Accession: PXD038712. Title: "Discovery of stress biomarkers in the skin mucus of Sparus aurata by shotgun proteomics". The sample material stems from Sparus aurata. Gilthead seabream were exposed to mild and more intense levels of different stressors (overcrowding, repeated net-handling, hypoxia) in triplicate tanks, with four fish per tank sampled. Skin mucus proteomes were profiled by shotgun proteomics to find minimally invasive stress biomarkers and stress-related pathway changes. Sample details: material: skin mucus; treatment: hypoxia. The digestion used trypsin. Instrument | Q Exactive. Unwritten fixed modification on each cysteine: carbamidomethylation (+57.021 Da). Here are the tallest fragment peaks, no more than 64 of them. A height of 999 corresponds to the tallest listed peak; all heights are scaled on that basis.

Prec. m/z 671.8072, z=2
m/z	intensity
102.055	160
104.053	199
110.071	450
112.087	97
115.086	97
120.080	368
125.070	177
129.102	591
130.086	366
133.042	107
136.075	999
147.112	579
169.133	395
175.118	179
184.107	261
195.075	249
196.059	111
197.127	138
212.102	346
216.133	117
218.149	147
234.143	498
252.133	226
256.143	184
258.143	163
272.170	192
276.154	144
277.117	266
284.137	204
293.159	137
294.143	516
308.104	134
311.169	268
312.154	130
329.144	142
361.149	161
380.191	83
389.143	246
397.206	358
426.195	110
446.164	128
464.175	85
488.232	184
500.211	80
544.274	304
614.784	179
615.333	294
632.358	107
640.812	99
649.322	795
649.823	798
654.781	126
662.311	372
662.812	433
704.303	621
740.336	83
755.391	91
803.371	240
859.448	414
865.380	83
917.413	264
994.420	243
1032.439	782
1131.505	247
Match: RPDDYFAEMAK - fairly high, 90%
Modified residues: none
Elemental formula: C59H87N15O19S
Calculated mass: 1341.6023 Da
Mass error: -1.9 ppm
Matched intensity: 25%
Cleavages seen: 4 of 10
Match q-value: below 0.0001
Source protein: EBNA1 binding protein 2 (EBNA1BP2, A0A671XT71)
Protein positions: 146-156
Organism: Sparus aurata
Precursor neutral mass: 1341.600 Da
Order not shown by the fragments: R1-A7
Identified fragments: 147.112: y1; 218.149: y2; 865.380: b7; 994.420: b8; 129.102: y1-H2O; 130.086: y1-NH3; 662.812: precursor-H2O^2+; 102.055: immonium E; 104.053: immonium M; 112.087: immonium R-NH3; 120.080: immonium F; 136.075: immonium Y